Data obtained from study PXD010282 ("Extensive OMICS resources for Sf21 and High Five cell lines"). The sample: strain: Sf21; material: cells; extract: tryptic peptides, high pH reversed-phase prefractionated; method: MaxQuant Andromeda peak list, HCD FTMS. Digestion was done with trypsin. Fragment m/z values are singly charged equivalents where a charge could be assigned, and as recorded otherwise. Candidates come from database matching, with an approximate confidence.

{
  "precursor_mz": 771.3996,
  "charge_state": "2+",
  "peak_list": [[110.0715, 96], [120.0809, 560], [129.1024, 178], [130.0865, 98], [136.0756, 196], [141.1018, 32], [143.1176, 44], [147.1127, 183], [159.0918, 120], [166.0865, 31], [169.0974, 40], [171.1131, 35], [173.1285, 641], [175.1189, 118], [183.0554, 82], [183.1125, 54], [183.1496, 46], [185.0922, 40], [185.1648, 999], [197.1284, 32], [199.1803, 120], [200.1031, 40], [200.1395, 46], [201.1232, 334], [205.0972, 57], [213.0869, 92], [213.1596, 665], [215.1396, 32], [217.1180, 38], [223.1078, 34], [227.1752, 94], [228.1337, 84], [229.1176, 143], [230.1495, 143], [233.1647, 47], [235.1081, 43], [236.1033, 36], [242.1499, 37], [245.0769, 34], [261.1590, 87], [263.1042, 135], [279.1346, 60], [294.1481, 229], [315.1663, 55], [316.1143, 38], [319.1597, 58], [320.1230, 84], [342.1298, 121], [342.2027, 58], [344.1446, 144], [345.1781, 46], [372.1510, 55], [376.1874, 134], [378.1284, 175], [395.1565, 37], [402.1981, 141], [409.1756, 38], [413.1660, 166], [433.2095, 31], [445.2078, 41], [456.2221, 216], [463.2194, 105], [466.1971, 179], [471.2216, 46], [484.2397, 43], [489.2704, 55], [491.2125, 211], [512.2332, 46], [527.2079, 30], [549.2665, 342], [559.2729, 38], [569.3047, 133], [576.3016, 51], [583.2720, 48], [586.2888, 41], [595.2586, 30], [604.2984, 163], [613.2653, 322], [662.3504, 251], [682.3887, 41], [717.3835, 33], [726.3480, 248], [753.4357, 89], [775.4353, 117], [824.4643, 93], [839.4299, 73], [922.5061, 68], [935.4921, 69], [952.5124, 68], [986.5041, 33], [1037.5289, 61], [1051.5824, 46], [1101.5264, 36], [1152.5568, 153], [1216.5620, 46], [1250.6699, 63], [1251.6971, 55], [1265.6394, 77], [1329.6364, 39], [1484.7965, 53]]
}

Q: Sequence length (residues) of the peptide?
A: Its length is 13 residues.

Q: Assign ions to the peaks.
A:
- 120.0809: imm. F
- 129.1024: y1-H2O
- 130.0865: y1-NH3
- 147.1127: y1
- 185.1648: a2
- 213.1596: b2
- 230.1495: y2-CH4SO
- 294.1481: y2
- 320.1230: int. FGD
- 342.2027: int. LLD
- 344.1446: int. LDD
- 345.1781: y3-CH4SO
- 376.1874: int. DFI
- 378.1284: int. DDF
- 402.1981: y4-CH4SO
- 409.1756: y3
- 433.2095: int. IFGD
- 466.1971: y4
- 489.2704: int. DFII
- 491.2125: int. LDDF
- 549.2665: y5-CH4SO
- 595.2586: y5-H2O
- 613.2653: y5
- 662.3504: y6-CH4SO
- 726.3480: y6
- 775.4353: y7-CH4SO
- 839.4299: y7
- 922.5061: y8-CH4SO
- 986.5041: y8
- 1037.5289: y9-CH4SO
- 1101.5264: y9
- 1152.5568: y10-CH4SO
- 1216.5620: y10
- 1265.6394: y11-CH4SO
- 1329.6364: y11

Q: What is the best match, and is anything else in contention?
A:
  VLLDDFIIFGDM(ox)K (99%)

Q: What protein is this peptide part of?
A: TP53-binding protein 1 isoform X1 (LOC118274254, A0A9R0EP18, Spodoptera frugiperda), residues 719 to 731; it is shared, with other genes numbering 2.

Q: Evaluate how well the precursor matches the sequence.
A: The computed m/z is 771.3996; the error is therefore 0.0 ppm.

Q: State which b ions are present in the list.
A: b2.

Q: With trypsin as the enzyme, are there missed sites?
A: Zero.